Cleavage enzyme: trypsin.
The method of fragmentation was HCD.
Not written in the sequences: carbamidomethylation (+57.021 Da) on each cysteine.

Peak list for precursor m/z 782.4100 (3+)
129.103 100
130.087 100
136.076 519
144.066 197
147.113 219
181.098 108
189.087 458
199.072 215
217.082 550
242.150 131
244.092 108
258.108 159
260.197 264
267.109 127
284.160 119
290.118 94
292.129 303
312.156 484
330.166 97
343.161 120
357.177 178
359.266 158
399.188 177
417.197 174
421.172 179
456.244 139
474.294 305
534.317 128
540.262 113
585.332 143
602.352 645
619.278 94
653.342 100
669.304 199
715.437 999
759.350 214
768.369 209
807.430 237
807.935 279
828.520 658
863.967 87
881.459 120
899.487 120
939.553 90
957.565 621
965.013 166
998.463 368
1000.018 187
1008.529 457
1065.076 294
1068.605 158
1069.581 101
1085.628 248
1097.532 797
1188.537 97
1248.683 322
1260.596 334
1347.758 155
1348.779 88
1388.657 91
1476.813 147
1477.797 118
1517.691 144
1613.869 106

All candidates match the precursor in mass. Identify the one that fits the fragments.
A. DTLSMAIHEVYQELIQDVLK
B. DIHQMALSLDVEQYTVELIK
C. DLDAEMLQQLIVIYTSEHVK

(A)

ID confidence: 99%
Assignments: y1-18 = 129.103; y1-17 = 130.087; immonium Y = 136.076; y1 = 147.113; a2 = 189.087; b2-18 = 199.072; b2 = 217.082; internal-IQ = 242.150; internal-QD = 244.092; internal-QE = 258.108; y2 = 260.197; internal-HE = 267.109; internal-SMA = 290.118; internal-YQ = 292.129; b3-18 = 312.156; b3 = 330.166; internal-QDV = 343.161; internal-IQD = 357.177; y3 = 359.266; b4-18 = 399.188; b4 = 417.197; internal-YQE = 421.172; internal-IQDV = 456.244; y4 = 474.294; y9-18(2+) = 534.317; b10-18(2+) = 540.262; y5-17 = 585.332; y5 = 602.352; b6 = 619.278; y6 = 715.437; b13(2+) = 759.350; y13(2+) = 807.430; y13(2+) 13C = 807.935; y7 = 828.520; y14(2+) = 863.967; y15(2+) = 899.487; y8-18 = 939.553; y8 = 957.565; y16(2+) = 965.013; b9 = 998.463; y17-17(2+) = 1000.018; y17(2+) = 1008.529; y18(2+) = 1065.076; y9-17 = 1068.605; y9 = 1085.628; b10 = 1097.532; y10 = 1248.683; b11 = 1260.596; y11 = 1347.758; b12 = 1388.657; y12 = 1476.813; b13 = 1517.691; y13 = 1613.869